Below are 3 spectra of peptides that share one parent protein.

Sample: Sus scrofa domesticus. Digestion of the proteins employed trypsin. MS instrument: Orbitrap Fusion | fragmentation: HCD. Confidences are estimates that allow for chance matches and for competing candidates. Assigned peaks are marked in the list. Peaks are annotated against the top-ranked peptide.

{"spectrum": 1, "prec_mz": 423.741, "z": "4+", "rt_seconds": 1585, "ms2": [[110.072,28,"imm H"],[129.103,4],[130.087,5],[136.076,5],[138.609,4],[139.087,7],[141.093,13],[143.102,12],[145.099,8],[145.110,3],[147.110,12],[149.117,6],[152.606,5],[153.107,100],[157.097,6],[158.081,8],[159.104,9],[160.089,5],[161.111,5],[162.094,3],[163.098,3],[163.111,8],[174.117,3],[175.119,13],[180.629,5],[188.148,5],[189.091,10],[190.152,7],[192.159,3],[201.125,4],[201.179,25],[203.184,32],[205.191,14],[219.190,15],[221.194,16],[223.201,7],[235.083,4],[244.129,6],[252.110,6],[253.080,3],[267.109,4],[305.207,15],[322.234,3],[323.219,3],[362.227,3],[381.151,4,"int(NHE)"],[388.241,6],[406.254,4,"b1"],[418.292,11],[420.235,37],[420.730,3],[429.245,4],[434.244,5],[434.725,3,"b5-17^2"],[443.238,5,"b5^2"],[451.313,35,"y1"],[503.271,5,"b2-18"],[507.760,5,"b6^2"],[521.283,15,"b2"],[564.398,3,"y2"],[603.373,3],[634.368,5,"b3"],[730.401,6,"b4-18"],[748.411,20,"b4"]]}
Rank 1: [iTRAQ8plex]-TDLNHENLK[iTRAQ8plex]
Posterior probability: 99%

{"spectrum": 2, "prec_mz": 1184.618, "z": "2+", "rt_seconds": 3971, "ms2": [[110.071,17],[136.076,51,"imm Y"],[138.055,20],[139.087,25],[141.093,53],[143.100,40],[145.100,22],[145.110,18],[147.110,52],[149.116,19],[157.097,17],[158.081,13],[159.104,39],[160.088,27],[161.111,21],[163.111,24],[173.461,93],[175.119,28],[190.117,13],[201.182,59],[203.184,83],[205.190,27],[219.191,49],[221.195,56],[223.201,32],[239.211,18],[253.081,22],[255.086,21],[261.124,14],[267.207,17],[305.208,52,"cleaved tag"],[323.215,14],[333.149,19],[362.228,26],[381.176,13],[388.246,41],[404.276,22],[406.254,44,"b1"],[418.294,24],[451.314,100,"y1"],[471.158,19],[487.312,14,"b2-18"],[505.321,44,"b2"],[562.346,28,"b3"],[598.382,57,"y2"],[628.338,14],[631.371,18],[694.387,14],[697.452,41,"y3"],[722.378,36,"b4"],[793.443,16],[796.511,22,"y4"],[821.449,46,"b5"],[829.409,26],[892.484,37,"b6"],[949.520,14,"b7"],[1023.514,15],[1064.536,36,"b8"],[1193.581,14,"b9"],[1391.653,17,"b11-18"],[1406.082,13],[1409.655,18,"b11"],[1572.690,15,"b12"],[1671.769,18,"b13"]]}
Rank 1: [iTRAQ8plex]-TVGC[Carbamidomethyl]VAGDEESYVVFK[iTRAQ8plex]
Posterior probability: 99%

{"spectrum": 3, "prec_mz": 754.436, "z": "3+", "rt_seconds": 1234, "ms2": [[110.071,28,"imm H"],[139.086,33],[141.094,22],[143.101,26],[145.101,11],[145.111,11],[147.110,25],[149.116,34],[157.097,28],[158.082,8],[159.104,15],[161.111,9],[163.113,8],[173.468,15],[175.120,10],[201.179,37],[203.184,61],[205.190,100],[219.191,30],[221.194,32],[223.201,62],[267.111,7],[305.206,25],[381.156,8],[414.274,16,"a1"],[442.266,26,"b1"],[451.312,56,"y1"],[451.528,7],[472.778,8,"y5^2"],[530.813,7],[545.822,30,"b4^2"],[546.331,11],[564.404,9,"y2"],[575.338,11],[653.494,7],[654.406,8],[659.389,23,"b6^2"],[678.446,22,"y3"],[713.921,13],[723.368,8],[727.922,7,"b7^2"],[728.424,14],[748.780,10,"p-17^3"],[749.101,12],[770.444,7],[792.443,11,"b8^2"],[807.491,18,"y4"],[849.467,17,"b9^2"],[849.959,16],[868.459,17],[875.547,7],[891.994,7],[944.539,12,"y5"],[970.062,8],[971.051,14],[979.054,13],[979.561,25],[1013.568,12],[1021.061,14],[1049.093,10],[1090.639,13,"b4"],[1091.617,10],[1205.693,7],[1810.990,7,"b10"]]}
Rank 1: [iTRAQ8plex]-HK[iTRAQ8plex]TDLNHENLK[iTRAQ8plex]
Posterior probability: 99%

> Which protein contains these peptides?
Creatine kinase M-type (CKM, Q5XLD3).

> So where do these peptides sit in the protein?
TVGCVAGDEESYVVFK (71-86), HKTDLNHENLK (106-116), TDLNHENLK (108-116).

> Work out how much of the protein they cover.
The coverage comes to 27 of 381 residues, or 7%.